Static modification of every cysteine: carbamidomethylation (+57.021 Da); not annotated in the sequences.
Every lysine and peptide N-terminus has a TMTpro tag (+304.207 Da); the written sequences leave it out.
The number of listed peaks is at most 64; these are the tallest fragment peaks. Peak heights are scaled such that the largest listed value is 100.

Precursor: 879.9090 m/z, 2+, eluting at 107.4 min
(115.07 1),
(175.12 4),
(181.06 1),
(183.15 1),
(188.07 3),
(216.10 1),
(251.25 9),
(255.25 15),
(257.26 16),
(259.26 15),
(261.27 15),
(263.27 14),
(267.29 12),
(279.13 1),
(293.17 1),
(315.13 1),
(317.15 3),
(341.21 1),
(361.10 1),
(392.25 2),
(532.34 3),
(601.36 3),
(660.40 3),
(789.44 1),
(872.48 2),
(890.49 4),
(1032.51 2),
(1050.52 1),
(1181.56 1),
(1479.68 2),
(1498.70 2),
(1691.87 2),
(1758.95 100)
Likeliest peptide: NIQETCMSQTGW
Confidence: very likely
Chemical formula: C67[13C]7H116N18[15N]2O25S2
Cleavages seen: 6 of 11
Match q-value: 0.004
Peptide ends: one end was not made by the enzyme
Annotated peaks: 890.49 b5; 660.40 b3; 532.34 b2; 872.48 b5-H2O; 1032.51 b6-H2O; 1479.68 b10-H2O; 1181.56 b7; 789.44 b4; 1050.52 b6

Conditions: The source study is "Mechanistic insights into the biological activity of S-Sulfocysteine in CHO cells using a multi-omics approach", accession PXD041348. Sample species: Cricetulus griseus. For digestion, trypsin was used. The instrument was timsTOF Pro.